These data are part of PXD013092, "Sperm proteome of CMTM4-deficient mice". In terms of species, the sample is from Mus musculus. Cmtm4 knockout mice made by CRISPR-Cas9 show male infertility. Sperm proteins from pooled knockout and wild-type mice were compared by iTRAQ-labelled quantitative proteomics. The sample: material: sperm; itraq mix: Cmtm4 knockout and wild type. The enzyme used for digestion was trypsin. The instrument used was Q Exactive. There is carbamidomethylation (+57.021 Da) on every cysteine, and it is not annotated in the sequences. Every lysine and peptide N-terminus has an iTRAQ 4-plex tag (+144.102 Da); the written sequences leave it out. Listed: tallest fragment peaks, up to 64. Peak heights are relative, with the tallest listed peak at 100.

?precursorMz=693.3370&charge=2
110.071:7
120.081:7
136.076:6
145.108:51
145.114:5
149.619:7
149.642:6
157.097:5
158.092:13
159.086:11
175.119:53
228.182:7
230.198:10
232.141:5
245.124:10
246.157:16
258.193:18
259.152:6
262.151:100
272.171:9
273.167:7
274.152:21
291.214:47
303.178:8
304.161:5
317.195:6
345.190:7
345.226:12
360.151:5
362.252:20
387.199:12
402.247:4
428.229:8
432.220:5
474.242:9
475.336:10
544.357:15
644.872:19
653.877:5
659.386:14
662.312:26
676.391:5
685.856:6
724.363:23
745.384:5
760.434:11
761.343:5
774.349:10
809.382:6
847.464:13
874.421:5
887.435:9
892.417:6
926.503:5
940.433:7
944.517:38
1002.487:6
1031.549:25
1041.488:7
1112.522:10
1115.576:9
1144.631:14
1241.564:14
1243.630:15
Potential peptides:
  EATTDFTVDSR (confidence 99%)
Theoretical neutral mass: 1384.6592 Da | Backbone bonds with an ion: 7 of 10 | Protein match: Filamin-B (Flnb, Q80X90) | Neutral mass: 1384.659 Da | Residues the ladder does not order: T4-D5, T7-D9
Peak annotations: 120.081 immonium F; 145.108 tag ion; 158.092 y1-NH3; 175.119 y1; 245.124 y2-NH3; 246.157 a1; 262.151 y2; 274.152 b1; 317.195 a2; 345.190 b2; 360.151 y3-NH3; 428.229 b3-H2O; 662.312 b5; 724.363 y6; 809.382 b6; 892.417 b7-H2O; 940.433 y8; 1041.488 y9; 1112.522 y10